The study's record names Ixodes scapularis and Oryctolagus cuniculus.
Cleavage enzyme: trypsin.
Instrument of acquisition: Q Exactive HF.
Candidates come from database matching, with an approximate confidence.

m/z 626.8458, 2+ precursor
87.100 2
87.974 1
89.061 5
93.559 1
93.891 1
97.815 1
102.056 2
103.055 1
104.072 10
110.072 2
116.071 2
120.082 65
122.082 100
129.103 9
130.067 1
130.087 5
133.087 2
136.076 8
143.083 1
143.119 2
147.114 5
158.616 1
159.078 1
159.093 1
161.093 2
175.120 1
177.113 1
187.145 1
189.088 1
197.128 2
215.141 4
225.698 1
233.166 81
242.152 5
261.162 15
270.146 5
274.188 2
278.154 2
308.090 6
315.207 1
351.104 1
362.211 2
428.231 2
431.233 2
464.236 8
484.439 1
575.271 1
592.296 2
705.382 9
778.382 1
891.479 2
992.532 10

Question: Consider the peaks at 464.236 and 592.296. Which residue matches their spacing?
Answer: The gap equals 128.060 and corresponds to glutamine (Q), which has a residue mass of 128.059.

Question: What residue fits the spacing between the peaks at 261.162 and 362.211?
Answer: The separation is 101.049, consistent with threonine (T) at residue mass 101.048.

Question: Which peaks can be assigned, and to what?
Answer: 233.166 is a2, 120.082 is Imm-F, 261.162 is b2, 992.532 is y8, 705.382 is y5, 129.103 is y1-H2O, 464.236 is y3, 130.087 is y1-NH3, 147.114 is y1, 242.152 is int LQ, 215.141 is int IT, 278.154 is y2, 891.479 is y7, 161.093 is int TS-CO, 592.296 is y4, 197.128 is int IT-H2O, 362.211 is b3, 428.231 is int LQW, 431.233 is b4-H2O, 575.271 is y4-NH3, 189.088 is int TS, 159.093 is Imm-W, 187.145 is int IT-CO

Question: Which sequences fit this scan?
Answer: FITSVLQWMK
Match confidence: 99%
Also possible: n/a

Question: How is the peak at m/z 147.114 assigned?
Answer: mz=147.114; ion=y1; description=the last residue (K), charge 1+

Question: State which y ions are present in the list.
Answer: y1, y2, y3, y4, y5, y7 and y8.

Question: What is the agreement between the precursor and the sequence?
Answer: Theory gives m/z 626.8416; the error is then +6.8 ppm.

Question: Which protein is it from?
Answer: Putative chitinase (A0A4D5RBB9, Ixodes scapularis), residues 146 to 155; the same sequence is also encoded elsewhere (other genes: 1).